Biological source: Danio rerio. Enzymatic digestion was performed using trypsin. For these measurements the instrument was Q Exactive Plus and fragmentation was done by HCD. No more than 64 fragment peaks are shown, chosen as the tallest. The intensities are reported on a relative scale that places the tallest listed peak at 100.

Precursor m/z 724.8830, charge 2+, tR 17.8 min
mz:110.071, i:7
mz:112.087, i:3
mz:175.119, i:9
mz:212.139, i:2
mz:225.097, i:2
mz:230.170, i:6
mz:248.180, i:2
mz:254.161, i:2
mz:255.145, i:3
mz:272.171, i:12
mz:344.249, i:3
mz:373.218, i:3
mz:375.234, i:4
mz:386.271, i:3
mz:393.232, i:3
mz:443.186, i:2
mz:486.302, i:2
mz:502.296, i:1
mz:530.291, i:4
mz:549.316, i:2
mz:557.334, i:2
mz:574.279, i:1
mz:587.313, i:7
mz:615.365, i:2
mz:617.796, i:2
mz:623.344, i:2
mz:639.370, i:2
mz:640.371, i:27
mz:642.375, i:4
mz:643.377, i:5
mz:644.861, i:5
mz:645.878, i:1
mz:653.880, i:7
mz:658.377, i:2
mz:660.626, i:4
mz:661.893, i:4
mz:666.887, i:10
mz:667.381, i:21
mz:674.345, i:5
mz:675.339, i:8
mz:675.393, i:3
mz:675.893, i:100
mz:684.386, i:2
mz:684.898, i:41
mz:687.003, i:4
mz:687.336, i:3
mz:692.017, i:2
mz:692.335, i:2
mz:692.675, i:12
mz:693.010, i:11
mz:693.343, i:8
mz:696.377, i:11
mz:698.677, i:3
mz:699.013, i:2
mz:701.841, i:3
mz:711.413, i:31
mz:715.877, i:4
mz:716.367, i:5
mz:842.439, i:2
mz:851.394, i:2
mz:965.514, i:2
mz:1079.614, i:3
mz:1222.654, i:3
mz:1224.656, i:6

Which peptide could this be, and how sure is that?
[TMT6plex]-RGNT[Phospho]PQLTPR
Confidence: confident

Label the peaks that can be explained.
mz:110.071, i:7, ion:?
mz:112.087, i:3, ion:imm. R-NH3
mz:175.119, i:9, ion:y1
mz:212.139, i:2, ion:?
mz:225.097, i:2, ion:?
mz:230.170, i:6, ion:tag ion
mz:248.180, i:2, ion:?
mz:254.161, i:2, ion:y2-H2O
mz:255.145, i:3, ion:y2-NH3
mz:272.171, i:12, ion:y2
mz:344.249, i:3, ion:?
mz:373.218, i:3, ion:y3
mz:375.234, i:4, ion:?
mz:386.271, i:3, ion:b1
mz:393.232, i:3, ion:?
mz:443.186, i:2, ion:?
mz:486.302, i:2, ion:y4
mz:502.296, i:1, ion:?
mz:530.291, i:4, ion:?
mz:549.316, i:2, ion:?
mz:557.334, i:2, ion:b3
mz:574.279, i:1, ion:?
mz:587.313, i:7, ion:?
mz:615.365, i:2, ion:?
mz:617.796, i:2, ion:?
mz:623.344, i:2, ion:?
mz:639.370, i:2, ion:?
mz:640.371, i:27, ion:b4-H3PO4
mz:642.375, i:4, ion:?
mz:643.377, i:5, ion:?
mz:644.861, i:5, ion:?
mz:645.878, i:1, ion:?
mz:653.880, i:7, ion:?
mz:658.377, i:2, ion:?
mz:660.626, i:4, ion:?
mz:661.893, i:4, ion:?
mz:666.887, i:10, ion:?
mz:667.381, i:21, ion:?
mz:674.345, i:5, ion:?
mz:675.339, i:8, ion:?
mz:675.393, i:3, ion:?
mz:675.893, i:100, ion:p-H3PO4++
mz:684.386, i:2, ion:?
mz:684.898, i:41, ion:?
mz:687.003, i:4, ion:?
mz:687.336, i:3, ion:?
mz:692.017, i:2, ion:?
mz:692.335, i:2, ion:?
mz:692.675, i:12, ion:?
mz:693.010, i:11, ion:?
mz:693.343, i:8, ion:?
mz:696.377, i:11, ion:?
mz:698.677, i:3, ion:?
mz:699.013, i:2, ion:?
mz:701.841, i:3, ion:?
mz:711.413, i:31, ion:y6
mz:715.877, i:4, ion:p-H2O++
mz:716.367, i:5, ion:p-NH3++
mz:842.439, i:2, ion:?
mz:851.394, i:2, ion:?
mz:965.514, i:2, ion:y9-H3PO4
mz:1079.614, i:3, ion:b8-H3PO4
mz:1222.654, i:3, ion:?
mz:1224.656, i:6, ion:?

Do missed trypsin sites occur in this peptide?
Yes, 1; the enzyme did not cut after R1.

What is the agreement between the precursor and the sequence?
Theoretical m/z = 724.8823, thus error = +1.0 ppm.